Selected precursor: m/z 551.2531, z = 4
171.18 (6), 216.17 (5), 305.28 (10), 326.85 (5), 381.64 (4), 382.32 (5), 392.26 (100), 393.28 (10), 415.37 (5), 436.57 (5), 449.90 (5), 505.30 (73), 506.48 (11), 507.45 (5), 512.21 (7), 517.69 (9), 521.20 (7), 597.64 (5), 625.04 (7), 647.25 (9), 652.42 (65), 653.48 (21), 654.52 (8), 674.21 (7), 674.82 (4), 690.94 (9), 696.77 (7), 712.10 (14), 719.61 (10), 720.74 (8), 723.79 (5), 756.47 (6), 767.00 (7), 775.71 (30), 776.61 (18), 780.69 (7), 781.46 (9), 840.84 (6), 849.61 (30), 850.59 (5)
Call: MLFLM[Oxidation]MC[Carbamidomethyl]HPN[Deamidated]FDKMLEK (confidence 0.45); else MLFLMMC[Carbamidomethyl]HPN[Deamidated]FDKM[Oxidation]LEK (confidence 0.05)
Annotated peaks, taking the likeliest candidate: 382.32 (y(6)++), 775.71 (y(12)++), 517.69 (y(12)+++), 849.61 (y(13)++), 392.26 (b(3)), 505.30 (b(4)), 652.42 (b(5)), 647.25 (b(10)++), 393.28 (b(3) isotope), 506.48 (b(4) isotope), 653.48 (b(5) isotope)

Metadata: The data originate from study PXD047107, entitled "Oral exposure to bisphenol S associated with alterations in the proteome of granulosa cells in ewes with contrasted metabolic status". In terms of species, the sample is from Ovis aries. Experimental condition: strain: Ile-de-France; material: granulosa cells from preovulatory follicles; fraction: gel band 4. The sample was digested using trypsin. What were the spectra measured on? LTQ Orbitrap Velos. Fragment m/z values are accurate only to about 0.5.